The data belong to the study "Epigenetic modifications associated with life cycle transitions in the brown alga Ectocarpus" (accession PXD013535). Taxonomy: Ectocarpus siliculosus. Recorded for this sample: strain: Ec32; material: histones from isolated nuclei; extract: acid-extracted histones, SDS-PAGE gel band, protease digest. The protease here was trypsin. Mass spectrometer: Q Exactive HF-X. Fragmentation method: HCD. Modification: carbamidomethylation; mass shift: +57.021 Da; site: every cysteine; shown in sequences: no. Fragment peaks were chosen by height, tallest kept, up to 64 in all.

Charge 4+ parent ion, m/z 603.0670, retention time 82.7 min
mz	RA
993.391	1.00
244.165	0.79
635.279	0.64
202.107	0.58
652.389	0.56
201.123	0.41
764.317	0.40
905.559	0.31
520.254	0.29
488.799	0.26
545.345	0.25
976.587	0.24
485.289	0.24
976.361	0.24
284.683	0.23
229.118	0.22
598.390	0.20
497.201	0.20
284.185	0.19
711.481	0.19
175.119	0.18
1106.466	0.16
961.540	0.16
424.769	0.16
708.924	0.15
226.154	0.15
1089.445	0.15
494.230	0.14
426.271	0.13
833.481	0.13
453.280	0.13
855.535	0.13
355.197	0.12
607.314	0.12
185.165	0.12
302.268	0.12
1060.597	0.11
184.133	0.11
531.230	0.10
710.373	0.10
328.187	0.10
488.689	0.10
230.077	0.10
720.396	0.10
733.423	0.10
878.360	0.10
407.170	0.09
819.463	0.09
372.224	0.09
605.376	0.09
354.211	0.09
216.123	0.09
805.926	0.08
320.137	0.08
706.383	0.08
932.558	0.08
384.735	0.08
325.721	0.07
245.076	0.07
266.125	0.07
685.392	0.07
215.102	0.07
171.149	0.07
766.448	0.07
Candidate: M[Dioxidation]RSLDENDLVDIAGHILLQPK
Conf.: 85%
Competing matches: anything else [15%]
PTMs: dioxidation on M1; Molecular formula: C103H173N29O35S; Calculated mass: 2408.2370 Da; Precursor error: +0.8 ppm; Cleavages seen: 16 of 20; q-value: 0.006; Protein: Photosystem II extrinsic protein V (psbV, D1J771); Location: 128-148; Species: Ectocarpus siliculosus; Observed mass: 2408.239 Da; Order taken from the database: M1-R2, V10-D11, P20-K21
Peak identities:
244.17,y2
372.22,y3
598.39,y5
711.48,y6
424.77,y7(2+)
905.56,y8
453.28,y8(2+)
976.59,y9
488.80,y9(2+)
545.35,y10(2+)
652.39,y12(2+)
708.92,y13(2+)
766.45,y14(2+)
320.14,b2
407.17,b3
520.25,b4
635.28,b5
764.32,b6
878.36,b7
993.39,b8
497.20,b8(2+)
1106.47,b9
226.15,y2-H2O
354.21,y3-H2O
355.20,y3-NH3
976.36,b8-NH3
488.69,b8-NH3(2+)
1089.45,b9-NH3
201.12,internal SL
215.10,internal VD
229.12,internal LD
230.08,internal ND
245.08,internal DE
266.13,internal AGH
328.19,internal DLV